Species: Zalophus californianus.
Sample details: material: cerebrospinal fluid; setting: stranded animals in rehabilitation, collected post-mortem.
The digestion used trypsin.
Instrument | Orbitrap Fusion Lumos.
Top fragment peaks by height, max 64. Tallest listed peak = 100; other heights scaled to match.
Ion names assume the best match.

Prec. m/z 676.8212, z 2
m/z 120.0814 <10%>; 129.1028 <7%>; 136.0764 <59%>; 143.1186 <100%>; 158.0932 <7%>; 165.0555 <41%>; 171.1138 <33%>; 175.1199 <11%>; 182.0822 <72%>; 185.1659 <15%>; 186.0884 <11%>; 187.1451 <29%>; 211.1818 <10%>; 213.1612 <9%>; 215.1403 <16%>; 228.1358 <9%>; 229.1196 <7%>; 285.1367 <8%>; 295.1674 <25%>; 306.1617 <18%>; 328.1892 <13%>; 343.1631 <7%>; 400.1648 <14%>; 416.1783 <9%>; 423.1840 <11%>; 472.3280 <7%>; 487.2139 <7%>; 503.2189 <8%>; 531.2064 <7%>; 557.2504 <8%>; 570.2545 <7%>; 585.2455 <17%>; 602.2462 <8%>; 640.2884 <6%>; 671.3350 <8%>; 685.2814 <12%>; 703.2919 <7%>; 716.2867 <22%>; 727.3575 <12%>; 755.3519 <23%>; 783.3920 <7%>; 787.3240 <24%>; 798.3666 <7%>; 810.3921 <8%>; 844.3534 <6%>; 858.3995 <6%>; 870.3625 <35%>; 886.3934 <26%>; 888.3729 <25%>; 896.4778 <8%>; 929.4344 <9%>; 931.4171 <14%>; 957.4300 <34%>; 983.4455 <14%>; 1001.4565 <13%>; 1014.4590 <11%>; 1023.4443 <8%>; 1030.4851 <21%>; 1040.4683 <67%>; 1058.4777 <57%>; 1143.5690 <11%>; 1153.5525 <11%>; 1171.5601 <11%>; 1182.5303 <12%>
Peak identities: y1 = 182.0822, y2 = 295.1674, y10 = 1182.5303, b2 = 171.1138, b3 = 228.1358, b7 = 755.3519, b8 = 886.3934, b9 = 957.4300, b10 = 1058.4777, b11 = 1171.5601, b10-H2O = 1040.4683, b11-H2O = 1153.5525, a2 = 143.1186, a7 = 727.3575, a8 = 858.3995, a9 = 929.4344, a10 = 1030.4851, a11 = 1143.5690, internal GQ-CO = 158.0932, internal GQ = 186.0884, internal TL-CO = 187.1451, internal TL = 215.1403, internal FH = 285.1367, internal DFH = 400.1648, internal FHM = 416.1783, internal FHMA = 487.2139, internal DFHM = 531.2064, Imm-F = 120.0814, Imm-Y = 136.0764
Candidate: GLGQDFHMATLY
How sure: 0.99
Lower-ranked matches: n/a
Mods: none; Elemental formula: C61H89N15O18S; Intensity explained: 62%; Cleavages seen: 7 of 11; From protein: Prostaglandin-H2 D-isomerase (PTGDS, A0A6J2EY39); Position in protein: 138-149; Organism: Zalophus californianus; Precursor neutral mass: 1351.628 Da; Residues the ladder does not order: G1-L2, Q4-H7